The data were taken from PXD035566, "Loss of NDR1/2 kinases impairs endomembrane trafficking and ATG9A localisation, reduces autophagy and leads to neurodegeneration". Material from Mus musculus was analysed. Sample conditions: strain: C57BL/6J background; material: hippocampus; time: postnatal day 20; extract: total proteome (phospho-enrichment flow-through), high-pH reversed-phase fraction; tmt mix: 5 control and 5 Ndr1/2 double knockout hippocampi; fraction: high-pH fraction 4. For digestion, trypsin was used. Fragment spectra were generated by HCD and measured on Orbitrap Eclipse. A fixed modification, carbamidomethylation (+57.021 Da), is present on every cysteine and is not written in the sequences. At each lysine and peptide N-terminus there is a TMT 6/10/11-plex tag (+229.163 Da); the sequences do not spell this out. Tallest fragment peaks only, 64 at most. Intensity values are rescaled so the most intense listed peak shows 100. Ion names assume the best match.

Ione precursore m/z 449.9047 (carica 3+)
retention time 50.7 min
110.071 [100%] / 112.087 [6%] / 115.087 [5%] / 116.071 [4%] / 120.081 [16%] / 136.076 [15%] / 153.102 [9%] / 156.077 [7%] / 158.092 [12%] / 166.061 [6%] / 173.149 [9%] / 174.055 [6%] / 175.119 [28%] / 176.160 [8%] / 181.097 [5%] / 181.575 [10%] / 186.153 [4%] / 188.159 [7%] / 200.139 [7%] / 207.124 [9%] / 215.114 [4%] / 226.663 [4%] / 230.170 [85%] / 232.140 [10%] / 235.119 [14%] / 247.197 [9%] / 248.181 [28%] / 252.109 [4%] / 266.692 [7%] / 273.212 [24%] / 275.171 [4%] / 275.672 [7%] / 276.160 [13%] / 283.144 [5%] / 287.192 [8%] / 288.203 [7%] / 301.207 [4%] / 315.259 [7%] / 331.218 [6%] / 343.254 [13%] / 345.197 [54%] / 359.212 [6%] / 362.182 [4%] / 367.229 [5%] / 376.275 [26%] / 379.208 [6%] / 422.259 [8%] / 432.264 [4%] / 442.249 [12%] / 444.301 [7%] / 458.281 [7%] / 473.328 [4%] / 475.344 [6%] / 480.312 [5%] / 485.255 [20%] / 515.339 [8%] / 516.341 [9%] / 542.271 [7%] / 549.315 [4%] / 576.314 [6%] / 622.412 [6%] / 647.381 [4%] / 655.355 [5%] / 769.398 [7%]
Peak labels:
175.12 → y1 +R
232.14 → y2 +G
379.21 → y3 +F
542.27 → y4 +Y
655.36 → y5 +I
769.40 → y6 +N
345.20 → b1 +D
442.25 → b2 +P
485.26 → b6(2+)
158.09 → y1-NH3
215.11 → y2-NH3
362.18 → y3-NH3
110.07 → immonium H
112.09 → immonium R-NH3
120.08 → immonium F
136.08 → immonium Y
230.17 → whole tag
Hits:
  DPHNIYFGR (confidence 99%)
Modified residues: only the fixed ones
Explained intensity: 51%
Cleavages seen: 8 of 8
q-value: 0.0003
Source protein: tRNA (guanine(10)-N(2))-methyltransferase TRMT11 (Trmt11, Q9CWH5)
Stretches of unproven order: none